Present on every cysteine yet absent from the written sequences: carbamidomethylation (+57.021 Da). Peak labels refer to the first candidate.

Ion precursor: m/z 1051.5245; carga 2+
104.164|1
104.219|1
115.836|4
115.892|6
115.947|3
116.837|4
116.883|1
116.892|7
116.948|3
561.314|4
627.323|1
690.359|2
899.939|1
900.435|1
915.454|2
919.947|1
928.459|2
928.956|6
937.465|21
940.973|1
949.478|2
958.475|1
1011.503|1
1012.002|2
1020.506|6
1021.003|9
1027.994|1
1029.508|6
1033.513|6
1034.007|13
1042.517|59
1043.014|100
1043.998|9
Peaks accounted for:
1043.01 p-NH3²⁺
1042.52 p-H2O²⁺
937.47 y16²⁺
928.96 y16-NH3²⁺
561.31 y4
928.46 y16-H2O²⁺
949.48 b17²⁺
690.36 y5
900.44 y15-NH3²⁺
627.32 b6
940.97 b17-NH3²⁺
899.94 b16²⁺
Candidate: IDGQGRPRTSQSEETRVW
Est. probability: 0.90
Next best: none found
Monoisotopic mass: 2101.0301 Da
Bonds covered: 6 of 17
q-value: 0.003
Measured neutral mass: 2101.034 Da

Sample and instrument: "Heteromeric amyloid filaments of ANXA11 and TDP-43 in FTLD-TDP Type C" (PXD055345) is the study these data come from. Species sampled: Homo sapiens. Sample details: material: prefrontal cortex, sarkosyl-insoluble filament extract; clinical group: FTLD-TDP type C; extract: sarkosyl-insoluble, chymotrypsin digest; fraction: 2. Enzyme used for proteolysis: chymotrypsin. The fragmentation method was HCD, and the measurements were made on Q Exactive Plus.